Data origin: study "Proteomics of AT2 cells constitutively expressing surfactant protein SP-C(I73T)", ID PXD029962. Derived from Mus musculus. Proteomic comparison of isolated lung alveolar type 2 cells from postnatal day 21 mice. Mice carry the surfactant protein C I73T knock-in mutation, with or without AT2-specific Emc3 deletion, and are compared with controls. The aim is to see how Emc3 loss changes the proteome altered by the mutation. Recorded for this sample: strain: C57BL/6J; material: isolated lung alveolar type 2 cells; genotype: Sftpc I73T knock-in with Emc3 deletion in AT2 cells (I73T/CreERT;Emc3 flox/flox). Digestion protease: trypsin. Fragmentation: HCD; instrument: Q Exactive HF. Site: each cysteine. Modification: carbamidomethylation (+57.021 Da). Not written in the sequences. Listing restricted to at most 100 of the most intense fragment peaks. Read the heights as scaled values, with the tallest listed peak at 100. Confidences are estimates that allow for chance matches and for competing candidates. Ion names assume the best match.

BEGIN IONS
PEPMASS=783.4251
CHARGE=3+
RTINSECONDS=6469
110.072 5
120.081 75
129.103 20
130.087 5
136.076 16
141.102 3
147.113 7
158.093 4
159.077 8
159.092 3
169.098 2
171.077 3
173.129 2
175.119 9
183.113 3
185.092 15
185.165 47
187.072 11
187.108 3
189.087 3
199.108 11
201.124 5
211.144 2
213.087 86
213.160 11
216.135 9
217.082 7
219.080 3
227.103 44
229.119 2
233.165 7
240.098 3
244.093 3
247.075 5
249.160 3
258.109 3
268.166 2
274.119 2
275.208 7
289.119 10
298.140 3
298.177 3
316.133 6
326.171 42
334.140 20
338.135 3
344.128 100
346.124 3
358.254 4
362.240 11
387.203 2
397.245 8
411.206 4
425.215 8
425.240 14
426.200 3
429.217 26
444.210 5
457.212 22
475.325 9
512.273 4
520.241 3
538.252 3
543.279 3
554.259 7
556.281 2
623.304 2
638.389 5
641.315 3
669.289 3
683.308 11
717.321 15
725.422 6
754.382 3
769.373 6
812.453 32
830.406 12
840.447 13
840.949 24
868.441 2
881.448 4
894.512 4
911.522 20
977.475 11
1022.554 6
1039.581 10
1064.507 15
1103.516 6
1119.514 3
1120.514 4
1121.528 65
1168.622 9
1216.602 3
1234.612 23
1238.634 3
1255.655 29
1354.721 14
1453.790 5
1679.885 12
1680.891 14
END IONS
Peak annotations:
y1 147.11
y2 275.21
y3 362.24
y4 475.33
y5 638.39
y6 725.42
y7 812.45
y8 911.52
y9 1039.58
y10 1168.62
y11 1255.66
y12 1354.72
y13 1453.79
y15 1679.89
y15++ 840.45
b2 213.16
b4 425.24
b5 556.28
y1-H2O 129.10
y1-NH3 130.09
y9-NH3 1022.55
y11-NH3 1238.63
a2 185.17
a4 397.25
internal-PEV 326.17
internal-SSY 338.14
internal-PDM 344.13
internal-VSEQ 444.21
internal-PDMI 457.21
internal-PEVVS 512.27
internal-PEVVSE 641.32
internal-PDMIPE 683.31
immonium Y 136.08
y15++ isotope 840.95
y15 isotope 1680.89
Peptide matches:
#1 LVPDMIPEVVSEQVSSYLSKK (prob. 99%)
Modified residues: none
Elemental formula: C105H174N24O34S
Calculated mass: 2347.2345 Da
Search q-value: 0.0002
Protein match: Cytosolic non-specific dipeptidase (Cndp2, Q9D1A2)
Protein positions: 344-364
Residues the ladder does not order: L1-V2, P3-D4, P7-E8
Likely co-fragmented peptide: DAFLGSFLYEYSR [z=2] - y1 175.12, b2 187.07, b3 334.14, y3 425.22, y4 554.26, y5 717.32, y6 830.41, y7 977.48, y8 1064.51, y9 1121.53, y10 1234.61